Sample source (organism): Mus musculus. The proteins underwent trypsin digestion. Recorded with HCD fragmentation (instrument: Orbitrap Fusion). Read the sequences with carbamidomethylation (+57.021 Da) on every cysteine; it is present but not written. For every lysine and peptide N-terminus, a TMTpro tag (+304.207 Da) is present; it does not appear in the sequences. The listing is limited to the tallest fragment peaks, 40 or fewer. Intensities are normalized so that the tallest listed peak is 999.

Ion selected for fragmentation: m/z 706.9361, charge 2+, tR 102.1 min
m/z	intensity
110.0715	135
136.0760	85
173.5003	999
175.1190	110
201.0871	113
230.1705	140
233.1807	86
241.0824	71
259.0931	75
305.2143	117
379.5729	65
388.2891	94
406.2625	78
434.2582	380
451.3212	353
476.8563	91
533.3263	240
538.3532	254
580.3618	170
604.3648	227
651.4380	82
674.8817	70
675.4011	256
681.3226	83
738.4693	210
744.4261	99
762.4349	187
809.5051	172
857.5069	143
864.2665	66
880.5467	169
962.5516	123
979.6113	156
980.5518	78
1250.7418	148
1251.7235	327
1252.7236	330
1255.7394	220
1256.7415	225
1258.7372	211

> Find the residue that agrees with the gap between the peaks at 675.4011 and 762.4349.
That is a gap of 87.0338, so it matches serine (S) (residue mass 87.0320).

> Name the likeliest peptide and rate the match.
  EVAASISK, probability 99%

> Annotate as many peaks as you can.
305.2143 is cleaved tag | 406.2625 is a1 | 434.2582 is b1 | 451.3212 is y1 | 533.3263 is b2 | 538.3532 is y2 | 604.3648 is b3 | 651.4380 is y3 | 675.4011 is b4 | 738.4693 is y4 | 744.4261 is b5-H2O | 762.4349 is b5 | 809.5051 is y5 | 857.5069 is b6-H2O | 880.5467 is y6 | 962.5516 is b7 | 979.6113 is y7

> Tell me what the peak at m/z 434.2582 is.
Assignment for m/z 434.2582: b1, i.e. the first residue (E), charge 1+.

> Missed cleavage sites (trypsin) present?
Count: 0.

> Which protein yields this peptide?
Nesprin-2 (Syne2, Q6ZWQ0), residues 644 to 651.